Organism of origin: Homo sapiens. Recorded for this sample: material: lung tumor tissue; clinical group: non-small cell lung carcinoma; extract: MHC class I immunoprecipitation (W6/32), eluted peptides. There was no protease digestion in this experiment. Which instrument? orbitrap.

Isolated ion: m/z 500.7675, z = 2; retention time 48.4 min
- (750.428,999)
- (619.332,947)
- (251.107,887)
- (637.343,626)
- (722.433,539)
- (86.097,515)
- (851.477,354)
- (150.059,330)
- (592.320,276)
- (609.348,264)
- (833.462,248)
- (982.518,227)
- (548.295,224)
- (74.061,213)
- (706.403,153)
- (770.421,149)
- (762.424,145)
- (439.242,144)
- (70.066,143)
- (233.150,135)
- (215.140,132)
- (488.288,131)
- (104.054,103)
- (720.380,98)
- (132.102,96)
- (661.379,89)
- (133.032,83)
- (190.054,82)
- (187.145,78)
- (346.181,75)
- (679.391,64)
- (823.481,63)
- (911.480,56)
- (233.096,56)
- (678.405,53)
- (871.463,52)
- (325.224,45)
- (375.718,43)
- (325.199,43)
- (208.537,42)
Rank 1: APRNPTLTM
Est. probability: 0.99
Modifications: none | Formula: C42H73N13O13S | Theoretical neutral mass: 999.5172 Da | Explained intensity: 77% | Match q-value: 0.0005 | Protein's organism: Homo sapiens | Residues the ladder does not order: A1-R3, P5-T6
Fragment assignments:
- (750.428,999) (b7)
- (619.332,947) (b6-H2O)
- (251.107,887) (y2)
- (637.343,626) (b6)
- (722.433,539) (a7)
- (86.097,515) (imm. L/I)
- (851.477,354) (b8)
- (150.059,330) (y1)
- (592.320,276) (unassigned)
- (609.348,264) (a6)
- (833.462,248) (b8-H2O)
- (982.518,227) (unassigned)
- (548.295,224) (unassigned)
- (74.061,213) (imm. T)
- (706.403,153) (unassigned)
- (770.421,149) (unassigned)
- (762.424,145) (unassigned)
- (439.242,144) (b4)
- (70.066,143) (imm. P)
- (233.150,135) (unassigned)
- (215.140,132) (internal-TL)
- (488.288,131) (unassigned)
- (104.054,103) (imm. M)
- (720.380,98) (unassigned)
- (132.102,96) (unassigned)
- (661.379,89) (unassigned)
- (133.032,83) (unassigned)
- (190.054,82) (unassigned)
- (187.145,78) (internal-TL-CO)
- (346.181,75) (y3-H2O)
- (679.391,64) (internal-PRNPTL)
- (823.481,63) (a8)
- (911.480,56) (y8-H2O)
- (233.096,56) (y2-H2O)
- (678.405,53) (unassigned)
- (871.463,52) (unassigned)
- (325.224,45) (unassigned)
- (375.718,43) (b7++)
- (325.199,43) (b3)
- (208.537,42) (unassigned)